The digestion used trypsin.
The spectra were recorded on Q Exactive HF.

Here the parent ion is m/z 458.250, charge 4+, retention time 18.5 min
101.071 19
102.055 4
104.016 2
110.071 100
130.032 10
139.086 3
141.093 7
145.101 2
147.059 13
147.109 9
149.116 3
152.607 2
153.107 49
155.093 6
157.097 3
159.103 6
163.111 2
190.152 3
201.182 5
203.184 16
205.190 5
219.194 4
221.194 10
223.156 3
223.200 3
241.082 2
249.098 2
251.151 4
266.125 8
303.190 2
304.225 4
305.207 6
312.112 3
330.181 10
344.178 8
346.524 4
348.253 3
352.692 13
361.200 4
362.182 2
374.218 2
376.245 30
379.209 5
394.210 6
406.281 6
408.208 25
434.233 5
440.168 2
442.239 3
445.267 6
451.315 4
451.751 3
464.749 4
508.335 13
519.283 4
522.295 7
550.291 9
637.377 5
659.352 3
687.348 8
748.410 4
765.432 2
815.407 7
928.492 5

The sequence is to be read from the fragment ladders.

Taking the precursor at m/z 458.250 with its charge of 4+, we get a neutral mass of 1828.971 Da.

y ladder from the C-terminus, baseline water + proton = 19.018:
y1 451.315: +432.297 = K(+304.21)
y2 508.335: +57.020 = G
y3 637.377: +129.042 = E
y4 765.432: +128.055 = Q
Subtracting the last y ion from MH+: 1064.55 = residues left unassigned

Series: b; read from: N-terminus; start: a proton (1.007):
b1 376.245: +375.238 = A with the terminal +304.21
b 550.291: +174.046 = perhaps S + S
b 687.348: +137.057 = H
b 815.407: +128.059 = Q
b 928.492: +113.085 = L/I

Across the two ladders, b 928.492 to the complement of y 765.432: 137.06 = H

These singly charged ions give only part of the sequence: [iTRAQ8plex]-A[174.046]HQLHQEGK[iTRAQ8plex]. L = Leu or Ile.

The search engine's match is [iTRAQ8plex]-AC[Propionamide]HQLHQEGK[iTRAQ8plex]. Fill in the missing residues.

174.046: C[Propionamide], 174.046 by calculation
Peptide mass: 1828.983 Da (calculated).

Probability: 90%
What each peak is: 451.32 y1 +K[iTRAQ8plex]; 508.34 y2 +G; 637.38 y3 +E; 765.43 y4 +Q; 451.75 y5^2 +H; 376.25 b1 +[iTRAQ8plex]-A; 550.29 b2 +C[Propionamide]; 687.35 b3 +H; 344.18 b3^2; 815.41 b4 +Q; 408.21 b4^2; 928.49 b5 +L; 464.75 b5^2; 748.41 y4-NH3; 374.22 y4-H2O^2; 348.25 a1; 522.30 a2; 659.35 a3; 312.11 internal C[Propionamide]H; 440.17 internal C[Propionamide]HQ; 101.07 immonium Q; 102.06 immonium E; 110.07 immonium H